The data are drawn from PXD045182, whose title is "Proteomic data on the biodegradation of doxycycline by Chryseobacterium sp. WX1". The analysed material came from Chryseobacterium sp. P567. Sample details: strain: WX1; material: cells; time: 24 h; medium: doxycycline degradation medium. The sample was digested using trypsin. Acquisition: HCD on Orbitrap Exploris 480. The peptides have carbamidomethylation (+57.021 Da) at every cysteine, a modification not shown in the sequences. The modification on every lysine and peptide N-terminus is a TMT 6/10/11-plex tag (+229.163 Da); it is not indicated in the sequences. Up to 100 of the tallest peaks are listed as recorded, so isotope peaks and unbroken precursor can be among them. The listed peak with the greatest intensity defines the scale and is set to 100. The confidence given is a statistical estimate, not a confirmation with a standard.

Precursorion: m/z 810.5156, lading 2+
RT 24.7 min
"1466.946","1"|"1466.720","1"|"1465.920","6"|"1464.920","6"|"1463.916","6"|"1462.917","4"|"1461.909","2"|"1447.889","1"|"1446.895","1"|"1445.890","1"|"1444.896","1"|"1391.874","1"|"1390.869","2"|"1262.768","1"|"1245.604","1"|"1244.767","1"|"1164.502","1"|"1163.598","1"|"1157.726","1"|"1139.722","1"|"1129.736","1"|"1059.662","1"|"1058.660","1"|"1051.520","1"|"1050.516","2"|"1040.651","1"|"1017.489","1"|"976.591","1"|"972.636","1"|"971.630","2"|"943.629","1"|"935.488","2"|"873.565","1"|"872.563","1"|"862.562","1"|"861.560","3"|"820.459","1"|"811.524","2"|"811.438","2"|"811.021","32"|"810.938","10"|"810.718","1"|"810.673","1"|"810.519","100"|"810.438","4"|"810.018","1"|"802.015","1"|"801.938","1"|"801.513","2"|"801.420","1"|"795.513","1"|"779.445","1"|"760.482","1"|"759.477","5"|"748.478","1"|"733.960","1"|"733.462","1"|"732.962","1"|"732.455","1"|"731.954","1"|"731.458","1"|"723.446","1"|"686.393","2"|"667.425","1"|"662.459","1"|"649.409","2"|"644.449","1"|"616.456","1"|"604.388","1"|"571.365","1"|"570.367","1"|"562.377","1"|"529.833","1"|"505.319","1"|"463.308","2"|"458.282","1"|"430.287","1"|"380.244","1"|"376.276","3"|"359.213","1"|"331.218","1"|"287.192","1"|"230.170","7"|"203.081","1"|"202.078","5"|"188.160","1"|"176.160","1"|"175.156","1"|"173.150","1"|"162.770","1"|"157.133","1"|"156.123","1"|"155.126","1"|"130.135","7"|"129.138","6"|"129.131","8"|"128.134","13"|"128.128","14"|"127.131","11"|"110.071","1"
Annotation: tag reporter = 127.131 | tag reporter = 128.128 | tag reporter = 128.134 | tag reporter = 129.131 | tag reporter = 129.138 | tag reporter = 130.135 | tag ion = 230.170 | b1 = 287.192 | y1 = 376.276 | y2 = 463.308 | b6²⁺ = 529.833 | y3 = 562.377 | b7-H2O²⁺ = 570.367 | a2 = 616.456 | b2 = 644.449 | y4 = 649.409 | y8²⁺ = 667.425 | y5-NH3 = 731.458 | y5 = 748.478 | b3 = 759.477 | b3 13C = 760.482 | precursor-H2O²⁺ = 801.513 | precursor-H2O²⁺ 13C = 802.015 | precursor²⁺ = 810.519 | y6 = 861.560 | y6 13C = 862.562 | b4 = 872.563 | b4 13C = 873.565 | a5 = 943.629 | b5 = 971.630 | b5 13C = 972.636 | y7 = 976.591 | b6-H2O = 1040.651 | b6 = 1058.660 | b6 13C = 1059.662 | a7 = 1129.736 | b7-H2O = 1139.722 | b7 = 1157.726 | b8 = 1244.767
Candidates, best first:
- GKDIVSVSK - almost certain, 99%
Modified residues: only the fixed ones; Theoretical neutral mass: 1619.0226 Da; Mass error: -3.7 ppm; Matched intensity: 64%; Order taken from the database: none